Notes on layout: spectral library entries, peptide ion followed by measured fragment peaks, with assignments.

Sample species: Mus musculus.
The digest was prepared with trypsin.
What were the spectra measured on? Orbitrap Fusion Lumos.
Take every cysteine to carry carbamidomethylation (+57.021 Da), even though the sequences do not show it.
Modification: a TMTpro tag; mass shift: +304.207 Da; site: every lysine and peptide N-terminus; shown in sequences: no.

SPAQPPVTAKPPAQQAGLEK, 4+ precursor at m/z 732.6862
101.072 12 imm Q
151.445 5
167.119 5 int PP-CO
195.113 7 int PP
197.130 5 int PV
230.171 20
231.157 4
233.179 4
266.152 7 int PPA
266.186 5
280.674 5
294.183 12 int PPV
297.156 6 int PAQ
305.216 31 cleaved tag
344.702 4
364.255 5 a1
374.239 6
384.720 5
388.288 25
391.244 5
392.248 57 b1
394.211 10 int PAQP
395.229 7 int PPVT
435.794 4
449.790 17
451.322 28 y1
466.268 5 int PPVTA
504.350 7 int AK
522.267 11 int PPAQQ
532.345 15 a3
548.372 5
559.336 5
560.339 44 b3
561.354 5
562.362 5
577.367 12
580.364 27 y2
593.310 8 int PPAQQA
605.394 15 int TAK
606.305 9
660.402 26 a4
671.385 5
671.886 37 y10 2+
687.396 7
688.397 100 b4
688.546 6
693.450 7 y3
704.475 6
719.385 6
746.477 10
747.449 5 y16 3+
750.472 25 y4
793.486 15 b10 2+
801.518 16 int PVTAK
821.505 18 y5
870.568 6
888.047 5 y11 2+
898.576 20 int PPVTAK
949.569 6 y6
1187.662 7
1307.703 6
1308.688 17
1309.729 11
1342.759 23 y10
Confidence: 0.99

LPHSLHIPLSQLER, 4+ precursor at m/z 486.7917
101.072 5 imm Q
102.056 3 imm E
104.054 7
110.072 100 imm H
120.082 9
136.076 7
158.093 4 y1-NH3
175.120 16 y1
183.150 14 int IP-CO
211.144 3 int IP
213.088 3
216.100 8 int SQ
223.157 8 int LH-CO
225.198 3
230.171 7
247.147 3
251.151 3 int LH
269.124 3
271.176 3
305.215 14 cleaved tag
312.712 3
321.205 6
323.226 11
326.712 13 b3 2+
327.209 3
356.222 4
361.221 22 b4-H2O 2+
362.236 4
370.228 30 b4 2+
390.306 7 a1
403.768 4
412.765 4
417.246 7 y3
417.767 10 b5-H2O 2+
418.304 30 b1
421.744 4 y7 2+
426.770 8 b5 2+
451.323 22
463.289 4
481.301 27
495.295 13 b6 2+
515.351 4 b2
522.361 7
528.278 4 y4-NH3
545.311 5 y4
552.340 5
562.352 4
564.409 6
576.367 6
582.362 4
632.340 32 y5
652.408 10 b3
669.395 3
721.431 4 b4-H2O
727.441 3
739.449 10 b4
745.426 13 y6
746.420 6
812.492 3 b12-NH3 2+
817.514 8
824.516 4
834.514 5 b5-H2O
842.472 16 y7
852.530 16 b5
Confidence: 0.99

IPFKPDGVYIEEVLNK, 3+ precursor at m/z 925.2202
120.081 27 imm F
156.253 10
175.120 21
186.156 10
222.413 9
230.172 44
267.425 9
305.214 55 cleaved tag
357.951 9
388.290 22
390.304 43 a1
418.298 100 b1
451.322 33 y1
483.224 9
547.867 14 b4 2+
548.360 10
565.364 34 y2
608.373 13
618.381 11
619.389 13
634.309 10
653.905 24 b6 2+
677.437 21
678.448 32 y3
717.958 10
731.479 14
731.963 12 b8 2+
777.527 15 y4
800.003 12
813.493 15 b9 2+
889.520 18 y5-NH3
906.553 12 y5
934.563 11
999.576 14
1018.608 10
1148.687 11 y7
2096.997 12
Confidence: 0.99

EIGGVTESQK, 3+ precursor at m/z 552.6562
101.071 4 imm Q
102.055 14 imm E
105.066 6
136.077 5
140.071 2
170.046 2
171.077 3
181.062 3
183.114 4 int VT-H2O
185.093 2
197.131 2
199.072 4
199.146 4
201.125 2 int VT
203.104 9 int TE-CO
209.129 8
213.089 4 int TE-H2O
216.099 4 int SQ
227.141 4
230.171 11
231.099 11 int TE
240.135 4
281.189 5
281.682 6 y2-NH3 2+
297.158 2
301.679 3
302.687 7
305.216 10 cleaved tag
322.214 3
388.289 6
406.264 6 a1
422.254 4
431.254 7
434.259 28 b1
450.320 3
451.322 54 y1
508.344 4
519.348 3 a2
529.331 3 b2-H2O
547.344 15 b2
561.366 3
562.355 16 y2-NH3
579.382 13 y2
580.375 3
582.322 4
604.365 20 b3
623.371 3
631.377 2
633.393 5 a4
643.375 3 b4-H2O
649.390 2 y3-NH3
660.383 5
661.387 100 b4
666.414 26 y3
694.410 3
732.461 18 a5
760.456 28 b5
765.449 3
777.452 3 y4-H2O
795.454 5 y4
817.486 2
843.495 12 b6-H2O
861.495 6
896.502 2 y5
Confidence: 0.99

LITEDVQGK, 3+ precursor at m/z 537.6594
101.071 23 imm Q
102.055 19 imm E
110.072 10
117.102 3
120.082 5
166.087 4
169.061 5
173.151 4
174.154 4
175.120 13
187.109 16 int DV-CO
194.649 9
199.072 4
203.103 8 int TE-CO
213.089 4 int TE-H2O
215.103 4 int DV
226.164 18 y1 2+
227.066 7 int ED-H2O
230.171 36
231.098 14 int TE
233.180 3
245.078 9 int ED
254.676 7 y2 2+
280.131 4
301.187 4
305.216 38 cleaved tag
307.715 8
309.699 23
323.226 8
328.115 6 int TED-H2O
346.125 15 int TED
362.236 4
388.288 6
390.305 22 a1
416.265 5
418.301 100 b1
451.323 31 y1
503.393 7 a2
508.344 90 y2
531.385 80 b2
580.379 4
588.423 3
600.388 4
614.421 22 b3-H2O
618.390 8 y3-H2O
619.378 32 y3-NH3
632.434 25 b3
636.402 29 y3
637.395 7
733.486 4 a4
761.476 14 b4
769.492 4
778.490 4
804.502 4
845.530 4
876.504 92 b5
913.570 8
917.578 5
918.588 28
919.586 43
947.576 4
1133.665 6
1299.796 3
1612.184 3
Confidence: 0.99